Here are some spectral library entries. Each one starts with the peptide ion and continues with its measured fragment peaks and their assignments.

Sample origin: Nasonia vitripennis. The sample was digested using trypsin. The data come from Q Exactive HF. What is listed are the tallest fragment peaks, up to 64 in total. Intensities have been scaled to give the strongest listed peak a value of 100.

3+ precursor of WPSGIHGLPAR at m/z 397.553
84.045	5%
84.081	15%
86.097	100% = immonium L/I
102.055	4%
110.072	19% = immonium H
120.081	67%
129.102	27%
130.065	4%
130.086	9%
132.080	7%
136.075	32%
143.117	5%
147.113	15%
155.080	2%
157.133	2%
159.091	18% = immonium W
159.113	11%
165.102	3%
170.060	35%
173.128	5%
174.055	4%
175.119	19% = y(1)
183.111	2%
185.164	2%
199.180	12%
201.123	7%
215.139	7%
221.127	2%
227.175	2%
228.133	2%
233.164	8%
237.122	6%
244.130	3%
244.164	2%
249.122	5%
249.158	11%
251.149	5%
261.157	2%
288.203	11%
294.181	8%
322.187	2%
325.692	8% = y(6)(2+)
326.186	2% = y(3)-NH3
327.202	2%
343.207	5% = y(3)
365.182	4%
402.241	2%
410.739	4% = y(8)(2+)
430.240	18%
454.253	5% = y(9)(2+)
480.283	8%
502.786	14% = y(10)(2+)
513.312	16% = y(5)
515.330	10%
516.332	16%
532.266	4%
550.294	6%
565.352	8%
568.342	5%
607.315	8%
629.413	6%
650.372	8% = y(6)
666.344	2%
679.364	11%
Assignment confidence: 0.99

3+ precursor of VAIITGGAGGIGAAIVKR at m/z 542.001
120.081	100%
129.102	31%
130.086	11%
136.075	39%
141.102	6%
143.117	17% = a(2)
147.113	21%
157.132	12%
171.112	35% = b(2)
173.128	10%
175.119	17% = y(1)
185.128	9%
187.144	9%
191.117	38%
199.180	50%
201.123	51%
215.138	10%
216.097	7% = internal TGG
219.112	54%
227.175	19%
229.117	13%
233.165	15%
239.175	7%
249.159	11%
258.144	6%
261.158	4%
275.170	8%
284.196	28% = b(3)
287.135	6% = internal TGGA
287.175	7%
332.196	29%
402.281	7% = y(3)
403.232	15%
406.201	4%
431.198	7%
456.317	8%
471.295	7% = y(10)(2+)
474.265	22%
491.221	6%
535.325	12% = y(12)(2+)
563.835	21% = y(13)(2+)
586.400	7% = y(5)
594.269	7%
614.361	54% = y(14)(2+)
637.329	66%
657.439	6% = y(6)
670.902	16% = y(15)(2+)
707.359	7%
714.460	51% = y(7)
750.415	41%
774.401	12%
781.393	8%
806.398	7%
808.454	11%
809.446	6%
823.398	6%
827.537	6% = y(8)
854.378	16%
863.496	29%
884.556	9% = y(9)
934.529	7%
941.591	19% = y(10)
1126.670	7% = y(13)
1227.710	7% = y(14)
Assignment confidence: 0.99